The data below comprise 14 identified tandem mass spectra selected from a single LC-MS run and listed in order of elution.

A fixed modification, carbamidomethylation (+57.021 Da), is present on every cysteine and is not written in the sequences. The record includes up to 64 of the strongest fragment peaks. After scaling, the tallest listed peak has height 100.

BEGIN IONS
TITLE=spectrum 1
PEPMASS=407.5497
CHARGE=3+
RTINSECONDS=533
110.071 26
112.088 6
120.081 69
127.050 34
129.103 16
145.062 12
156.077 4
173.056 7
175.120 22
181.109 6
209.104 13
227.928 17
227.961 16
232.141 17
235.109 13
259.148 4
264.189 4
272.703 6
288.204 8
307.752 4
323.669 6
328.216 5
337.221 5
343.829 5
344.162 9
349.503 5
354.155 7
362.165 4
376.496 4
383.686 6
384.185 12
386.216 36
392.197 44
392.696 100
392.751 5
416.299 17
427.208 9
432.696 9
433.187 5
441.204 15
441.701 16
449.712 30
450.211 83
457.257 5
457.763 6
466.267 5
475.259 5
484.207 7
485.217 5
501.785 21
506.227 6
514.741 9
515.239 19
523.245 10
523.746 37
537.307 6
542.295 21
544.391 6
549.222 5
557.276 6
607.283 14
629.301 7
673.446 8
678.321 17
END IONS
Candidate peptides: {"M[Oxidation]AAEEEKKLR": "90%"}
Mass error: +3.4 ppm
Share of listed intensity explained: 17%
Neutral mass: 1219.627 Da
Peak identities: 175.120 y1, 288.204 y2, 416.299 y3, 544.391 y4, 272.703 y4^2, 673.446 y5, 337.221 y5^2, 466.267 y7^2, 501.785 y8^2, 537.307 y9^2, 264.189 y4-17^2, 328.216 y5-18^2, 457.257 y7-18^2, 484.207 b5-64, 386.216 precursor-64^3, 112.088 immonium R-17

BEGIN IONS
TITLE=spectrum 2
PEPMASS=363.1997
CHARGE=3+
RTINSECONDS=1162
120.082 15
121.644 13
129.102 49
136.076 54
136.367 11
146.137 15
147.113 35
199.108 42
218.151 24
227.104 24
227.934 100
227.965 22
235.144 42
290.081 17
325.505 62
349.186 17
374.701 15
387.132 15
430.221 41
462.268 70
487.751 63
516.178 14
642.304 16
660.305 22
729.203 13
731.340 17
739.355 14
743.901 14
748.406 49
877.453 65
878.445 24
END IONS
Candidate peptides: {"LPECEKLAK": "99%"}
Mass error: +2.7 ppm
Share of listed intensity explained: 45%
Neutral mass: 1086.577 Da
Peak identities: 147.113 y1, 218.151 y2, 748.406 y6, 374.701 y6^2, 877.453 y7, 487.751 y8^2, 325.505 y8^3, 129.102 y1-18, 430.221 y7-18^2, 739.355 b6-18, 387.132 PEC internal, 516.178 PECE internal

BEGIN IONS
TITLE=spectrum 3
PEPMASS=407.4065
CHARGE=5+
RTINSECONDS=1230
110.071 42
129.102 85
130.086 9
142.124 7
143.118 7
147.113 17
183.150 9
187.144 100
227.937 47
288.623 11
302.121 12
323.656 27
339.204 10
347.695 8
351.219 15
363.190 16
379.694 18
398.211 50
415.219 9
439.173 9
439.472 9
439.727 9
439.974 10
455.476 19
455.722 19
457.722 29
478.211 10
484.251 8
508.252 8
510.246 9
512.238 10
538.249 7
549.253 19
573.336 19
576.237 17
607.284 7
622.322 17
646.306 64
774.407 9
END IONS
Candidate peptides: {"TLPGM[Oxidation]HHPIQMKPADSEK": "85%", "TLPGMHHPIQM[Oxidation]KPADSEK": "5%"}
Too few site-determining ions to place the modification firmly.
Mass error: +4.5 ppm
Share of listed intensity explained: 58%
Neutral mass: 2031.996 Da
Peak identities for the leading candidate: 147.113 y1, 363.190 y3, 478.211 y4, 549.253 y5, 646.306 y6, 323.656 y6^2, 774.407 y7, 622.322 y11^2, 415.219 y11^3, 129.102 y1-18, 130.086 y1-17, 508.252 y9-18^2, 187.144 a2, 339.204 PIQ internal, 439.173 PGM[Oxidation]H internal, 576.237 PGM[Oxidation]HH internal, 110.071 immonium H

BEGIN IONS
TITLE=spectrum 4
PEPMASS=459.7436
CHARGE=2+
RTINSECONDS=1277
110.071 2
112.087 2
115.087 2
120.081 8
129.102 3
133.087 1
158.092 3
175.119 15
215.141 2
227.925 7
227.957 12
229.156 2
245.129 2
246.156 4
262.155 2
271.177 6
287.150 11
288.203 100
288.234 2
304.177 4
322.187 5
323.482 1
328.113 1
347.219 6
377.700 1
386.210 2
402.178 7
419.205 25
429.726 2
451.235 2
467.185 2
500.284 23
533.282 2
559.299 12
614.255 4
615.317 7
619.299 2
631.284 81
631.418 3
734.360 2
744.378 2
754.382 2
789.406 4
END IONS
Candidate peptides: {"FRDPDLR": "99%"}
Mass error: +0.8 ppm
Share of listed intensity explained: 77%
Neutral mass: 917.473 Da
Peak identities: 175.119 y1, 288.203 y2, 500.284 y4, 386.210 y6^2, 304.177 b2, 419.205 b3, 631.284 b5, 158.092 y1-17, 271.177 y2-17, 754.382 y6-17, 377.700 y6-17^2, 287.150 b2-17, 402.178 b3-17, 614.255 b5-17, 451.235 precursor-17^2, 328.113 DPD internal, 112.087 immonium R-17, 120.081 immonium F

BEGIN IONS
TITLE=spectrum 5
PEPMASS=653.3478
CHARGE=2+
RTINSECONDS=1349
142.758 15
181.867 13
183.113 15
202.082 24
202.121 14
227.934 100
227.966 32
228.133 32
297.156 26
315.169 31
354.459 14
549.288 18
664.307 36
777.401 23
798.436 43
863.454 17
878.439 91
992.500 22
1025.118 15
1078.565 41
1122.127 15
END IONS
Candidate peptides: {"INSITIDNCKK": "99%"}
Mass error: +4.0 ppm
Share of listed intensity explained: 50%
Neutral mass: 1304.681 Da
Peak identities: 549.288 y4, 664.307 y5, 777.401 y6, 878.439 y7, 1078.565 y9, 228.133 b2, 315.169 b3, 297.156 b3-18, 202.082 NS internal

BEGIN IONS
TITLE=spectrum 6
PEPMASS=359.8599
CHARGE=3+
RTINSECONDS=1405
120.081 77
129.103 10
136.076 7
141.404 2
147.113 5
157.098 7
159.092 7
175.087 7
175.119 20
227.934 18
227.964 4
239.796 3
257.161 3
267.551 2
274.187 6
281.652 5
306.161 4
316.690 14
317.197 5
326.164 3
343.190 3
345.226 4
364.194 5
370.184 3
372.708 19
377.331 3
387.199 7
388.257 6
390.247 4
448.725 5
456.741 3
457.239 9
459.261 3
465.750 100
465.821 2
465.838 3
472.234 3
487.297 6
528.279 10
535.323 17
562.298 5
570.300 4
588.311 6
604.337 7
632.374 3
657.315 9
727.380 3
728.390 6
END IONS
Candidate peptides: {"FWRENAVR": "99%"}
Mass error: +5.8 ppm
Share of listed intensity explained: 60%
Neutral mass: 1076.558 Da
Peak identities: 175.119 y1, 274.187 y2, 345.226 y3, 459.261 y4, 588.311 y5, 372.708 y6^2, 465.750 y7^2, 257.161 y2-17, 570.300 y5-18, 727.380 y6-17, 364.194 y6-17^2, 456.741 y7-18^2, 457.239 y7-17^2, 306.161 a2, 343.190 WR internal, 472.234 WRE internal, 120.081 immonium F, 159.092 immonium W

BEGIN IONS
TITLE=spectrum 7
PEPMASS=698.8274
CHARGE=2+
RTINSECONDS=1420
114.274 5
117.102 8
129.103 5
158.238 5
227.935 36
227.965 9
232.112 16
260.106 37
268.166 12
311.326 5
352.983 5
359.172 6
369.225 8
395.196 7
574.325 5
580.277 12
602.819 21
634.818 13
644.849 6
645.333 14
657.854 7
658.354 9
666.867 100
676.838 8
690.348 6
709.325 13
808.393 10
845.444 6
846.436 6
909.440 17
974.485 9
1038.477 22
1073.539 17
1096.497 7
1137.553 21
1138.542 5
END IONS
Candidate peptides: {"VCVETVEGGAM[Oxidation]TK": "99%"}
Mass error: +2.0 ppm
Share of listed intensity explained: 36%
Neutral mass: 1395.640 Da
Peak identities: 395.196 y3, 580.277 y6, 709.325 y7, 808.393 y8, 909.440 y9, 1038.477 y10, 1137.553 y11, 260.106 b2, 359.172 b3, 129.103 y1-18, 845.444 y9-64, 974.485 y10-64, 232.112 a2

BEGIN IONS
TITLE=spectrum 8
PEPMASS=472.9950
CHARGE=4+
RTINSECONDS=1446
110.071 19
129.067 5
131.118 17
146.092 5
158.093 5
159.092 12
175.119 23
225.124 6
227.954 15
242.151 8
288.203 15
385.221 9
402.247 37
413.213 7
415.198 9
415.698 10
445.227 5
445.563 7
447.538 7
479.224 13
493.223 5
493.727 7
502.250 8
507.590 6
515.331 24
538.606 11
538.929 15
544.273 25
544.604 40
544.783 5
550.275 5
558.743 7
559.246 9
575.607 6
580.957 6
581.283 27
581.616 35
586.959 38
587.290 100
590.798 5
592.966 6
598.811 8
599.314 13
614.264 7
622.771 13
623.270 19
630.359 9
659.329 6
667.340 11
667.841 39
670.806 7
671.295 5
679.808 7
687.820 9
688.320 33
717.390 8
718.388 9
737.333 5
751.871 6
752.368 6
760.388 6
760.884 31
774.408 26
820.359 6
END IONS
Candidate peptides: {"LQQWHREHGSDLNLR": "99%"}
Mass error: +3.0 ppm
Share of listed intensity explained: 28%
Neutral mass: 1887.951 Da
Peak identities: 175.119 y1, 288.203 y2, 402.247 y3, 515.331 y4, 630.359 y5, 717.390 y6, 774.408 y7, 598.811 y10^2, 667.340 y11^2, 445.227 y11^3, 760.388 y12^2, 242.151 b2, 687.820 b11^2, 158.093 y1-17, 385.221 y3-17, 751.871 y12-17^2, 225.124 b2-17, 110.071 immonium H, 159.092 immonium W, 445.563 y11^3 13C, 752.368 y12-17^2 13C

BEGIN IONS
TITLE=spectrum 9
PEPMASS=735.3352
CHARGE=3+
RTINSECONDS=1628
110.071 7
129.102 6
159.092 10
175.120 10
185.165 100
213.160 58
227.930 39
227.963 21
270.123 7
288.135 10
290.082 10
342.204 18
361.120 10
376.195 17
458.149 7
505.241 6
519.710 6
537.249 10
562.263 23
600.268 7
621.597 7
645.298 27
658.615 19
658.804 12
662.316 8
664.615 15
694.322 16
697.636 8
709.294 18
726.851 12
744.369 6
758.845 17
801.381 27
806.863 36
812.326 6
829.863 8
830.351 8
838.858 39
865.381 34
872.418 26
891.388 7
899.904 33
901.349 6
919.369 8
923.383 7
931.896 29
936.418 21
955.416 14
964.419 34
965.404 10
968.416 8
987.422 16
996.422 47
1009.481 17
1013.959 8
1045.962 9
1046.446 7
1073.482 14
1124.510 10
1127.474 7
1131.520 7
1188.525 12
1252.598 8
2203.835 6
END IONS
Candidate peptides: {"LVEWCEAKDHAGVM[Oxidation]GESNR": "99%"}
Mass error: +2.3 ppm
Share of listed intensity explained: 80%
Neutral mass: 2202.984 Da
Peak identities: 175.120 y1, 376.195 y3, 505.241 y4, 562.263 y5, 709.294 y6, 865.381 y8, 936.418 y9, 1073.482 y10, 537.249 y10^2, 1188.525 y11, 658.804 y12^2, 694.322 y13^2, 758.845 y14^2, 838.858 y15^2, 931.896 y16^2, 996.422 y17^2, 664.615 y17^3, 1045.962 y18^2, 697.636 y18^3, 213.160 b2, 342.204 b3, 1131.520 b9, 645.298 y6-64, 744.369 y7-64, 801.381 y8-64, 872.418 y9-64, 1009.481 y10-64, 1124.510 y11-64, 1252.598 y12-64, 726.851 y14-64^2, 806.863 y15-64^2, 829.863 y15-18^2, 830.351 y15-17^2, 899.904 y16-64^2, 923.383 y16-17^2, 964.419 y17-64^2, 987.422 y17-18^2, 1013.959 y18-64^2, 185.165 a2, 290.082 CE internal, 361.120 CEA internal, 110.071 immonium H, 159.092 immonium W

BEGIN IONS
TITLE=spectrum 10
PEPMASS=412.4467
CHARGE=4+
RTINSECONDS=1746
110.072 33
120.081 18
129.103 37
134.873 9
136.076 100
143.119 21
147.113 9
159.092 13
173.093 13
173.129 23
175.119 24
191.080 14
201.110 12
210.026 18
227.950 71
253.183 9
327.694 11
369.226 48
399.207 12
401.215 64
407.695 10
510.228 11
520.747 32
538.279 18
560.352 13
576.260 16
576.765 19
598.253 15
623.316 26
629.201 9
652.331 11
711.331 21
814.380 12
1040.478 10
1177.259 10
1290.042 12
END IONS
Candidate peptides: {"YWKEPEEFHPER": "90%"}
Mass error: +3.1 ppm
Share of listed intensity explained: 47%
Neutral mass: 1645.758 Da
Peak identities: 175.119 y1, 401.215 y3, 201.110 y3^2, 538.279 y4, 814.380 y6, 407.695 y6^2, 1040.478 y8, 520.747 y8^2, 576.260 y9-18^2, 110.072 immonium H, 120.081 immonium F, 136.076 immonium Y, 159.092 immonium W, 576.765 y9-18^2 13C

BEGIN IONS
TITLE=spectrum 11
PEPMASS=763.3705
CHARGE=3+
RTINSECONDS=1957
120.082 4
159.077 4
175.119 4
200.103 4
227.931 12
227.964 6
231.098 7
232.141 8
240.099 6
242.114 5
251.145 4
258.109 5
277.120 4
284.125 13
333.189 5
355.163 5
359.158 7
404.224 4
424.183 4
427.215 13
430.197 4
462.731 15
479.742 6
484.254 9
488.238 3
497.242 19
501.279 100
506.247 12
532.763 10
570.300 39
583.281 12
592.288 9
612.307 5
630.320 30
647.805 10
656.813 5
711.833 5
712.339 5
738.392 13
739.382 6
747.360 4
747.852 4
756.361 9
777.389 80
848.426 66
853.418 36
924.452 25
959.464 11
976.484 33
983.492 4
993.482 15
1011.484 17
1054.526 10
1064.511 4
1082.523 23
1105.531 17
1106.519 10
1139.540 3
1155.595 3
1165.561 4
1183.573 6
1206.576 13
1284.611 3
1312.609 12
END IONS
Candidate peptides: {"GGARVEPADASATEQAFEPATGR": "99%"}
Mass error: +3.0 ppm
Share of listed intensity explained: 94%
Neutral mass: 2287.090 Da
Peak identities: 175.119 y1, 232.141 y2, 333.189 y3, 404.224 y4, 501.279 y5, 251.145 y5^2, 630.320 y6, 777.389 y7, 848.426 y8, 976.484 y9, 1105.531 y10, 1206.576 y11, 570.300 b6, 738.392 b8, 853.418 b9, 427.215 b9^2, 924.452 b10, 462.731 b10^2, 1011.484 b11, 506.247 b11^2, 1082.523 b12, 1183.573 b13, 592.288 b13^2, 1312.609 b14, 656.813 b14^2, 756.361 b16^2, 484.254 y5-17, 612.307 y6-18, 959.464 y9-17, 479.742 y9-18^2, 993.482 b11-18, 497.242 b11-18^2, 1064.511 b12-18, 532.763 b12-18^2, 1165.561 b13-18, 583.281 b13-18^2, 647.805 b14-18^2, 711.833 b15-18^2, 747.360 b16-18^2, 747.852 b16-17^2, 983.492 a11, 1054.526 a12, 1284.611 a14, 159.077 AS internal, 200.103 QA internal, 231.098 TE internal, 240.099 EQ-18 internal, 258.109 EQ internal, 277.120 FE internal, 284.125 PAD internal, 355.163 PADA internal, 359.158 TEQ internal, 430.197 ATEQ internal, 120.082 immonium F, 712.339 b15-18^2 13C

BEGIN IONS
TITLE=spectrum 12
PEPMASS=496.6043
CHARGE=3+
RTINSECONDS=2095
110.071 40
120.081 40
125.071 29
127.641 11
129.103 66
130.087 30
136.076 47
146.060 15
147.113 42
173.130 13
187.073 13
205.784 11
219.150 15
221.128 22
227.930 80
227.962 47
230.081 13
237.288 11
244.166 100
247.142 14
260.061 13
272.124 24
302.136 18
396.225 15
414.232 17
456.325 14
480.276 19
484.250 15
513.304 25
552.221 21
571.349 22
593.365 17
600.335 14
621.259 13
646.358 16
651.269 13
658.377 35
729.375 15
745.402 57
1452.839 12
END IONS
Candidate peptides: {"DGKLVSETSDVLPK": "99%"}
Mass error: +2.1 ppm
Share of listed intensity explained: 39%
Neutral mass: 1486.791 Da
Peak identities: 147.113 y1, 244.166 y2, 456.325 y4, 571.349 y5, 658.377 y6, 414.232 b4, 513.304 b5, 600.335 b6, 729.375 b7, 129.103 y1-18, 130.087 y1-17, 396.225 b4-18, 302.136 SDV internal

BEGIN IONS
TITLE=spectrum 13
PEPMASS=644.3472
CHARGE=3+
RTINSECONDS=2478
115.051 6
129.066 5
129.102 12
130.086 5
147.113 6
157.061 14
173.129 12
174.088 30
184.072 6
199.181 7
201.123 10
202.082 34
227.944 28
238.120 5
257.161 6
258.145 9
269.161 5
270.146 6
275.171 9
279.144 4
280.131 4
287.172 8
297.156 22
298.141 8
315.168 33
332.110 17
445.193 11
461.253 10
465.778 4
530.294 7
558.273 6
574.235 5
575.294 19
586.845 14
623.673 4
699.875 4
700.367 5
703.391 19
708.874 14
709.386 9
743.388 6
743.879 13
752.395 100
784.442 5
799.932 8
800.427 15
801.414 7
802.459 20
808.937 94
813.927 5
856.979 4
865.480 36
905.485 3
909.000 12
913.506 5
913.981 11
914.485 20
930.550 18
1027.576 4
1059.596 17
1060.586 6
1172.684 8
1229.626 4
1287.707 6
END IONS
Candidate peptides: {"NSLLSEDLEKVKNWQK": "99%"}
Mass error: +2.0 ppm
Share of listed intensity explained: 79%
Neutral mass: 1930.020 Da
Peak identities: 147.113 y1, 275.171 y2, 461.253 y3, 575.294 y4, 703.391 y5, 802.459 y6, 930.550 y7, 465.778 y7^2, 1059.596 y8, 1172.684 y9, 586.845 y9^2, 1287.707 y10, 708.874 y11^2, 752.395 y12^2, 808.937 y13^2, 865.480 y14^2, 909.000 y15^2, 202.082 b2, 315.168 b3, 129.102 y1-18, 130.086 y1-17, 257.161 y2-18, 258.145 y2-17, 558.273 y4-17, 699.875 y11-18^2, 700.367 y11-17^2, 743.388 y12-18^2, 743.879 y12-17^2, 799.932 y13-18^2, 800.427 y13-17^2, 184.072 b2-18, 297.156 b3-18, 298.141 b3-17, 174.088 a2, 287.172 a3, 173.129 SL-28 internal, 201.123 SL internal, 332.110 SED internal, 445.193 LSED internal

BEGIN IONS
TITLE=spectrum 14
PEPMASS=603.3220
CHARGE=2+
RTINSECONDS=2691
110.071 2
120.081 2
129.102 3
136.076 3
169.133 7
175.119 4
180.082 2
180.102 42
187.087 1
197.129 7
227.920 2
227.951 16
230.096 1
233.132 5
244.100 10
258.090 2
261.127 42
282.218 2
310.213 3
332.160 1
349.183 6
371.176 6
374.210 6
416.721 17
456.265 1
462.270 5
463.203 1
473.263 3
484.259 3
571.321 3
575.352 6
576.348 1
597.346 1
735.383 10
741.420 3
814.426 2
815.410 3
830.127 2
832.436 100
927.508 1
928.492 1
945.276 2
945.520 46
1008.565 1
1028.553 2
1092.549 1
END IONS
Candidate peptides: {"LM[Oxidation]LPCLISSR": "99%"}
Mass error: -1.1 ppm
Share of listed intensity explained: 73%
Neutral mass: 1204.629 Da
Peak identities: 175.119 y1, 349.183 y3, 462.270 y4, 575.352 y5, 735.383 y6, 832.436 y7, 416.721 y7^2, 945.520 y8, 473.263 y8^2, 1092.549 y9, 261.127 b2, 374.210 b3, 332.160 y3-17, 814.426 y7-18, 815.410 y7-17, 927.508 y8-18, 928.492 y8-17, 1028.553 y9-64, 197.129 b2-64, 310.213 b3-64, 233.132 a2, 571.321 precursor-64^2, 230.096 PC-28 internal, 258.090 PC internal, 371.176 LPC internal, 484.259 LPCL internal

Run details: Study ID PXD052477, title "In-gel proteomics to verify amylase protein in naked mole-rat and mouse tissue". Organisms in this study: Mus musculus and Heterocephalus glaber. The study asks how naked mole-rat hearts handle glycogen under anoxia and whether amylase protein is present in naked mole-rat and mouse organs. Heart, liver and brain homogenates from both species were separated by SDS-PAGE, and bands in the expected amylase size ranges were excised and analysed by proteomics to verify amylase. Sample conditions: extract: in-gel tryptic digest. Proteins were cut into peptides with trypsin. Mass spectrometer: Orbitrap Exploris 480. Fragmentation method: HCD.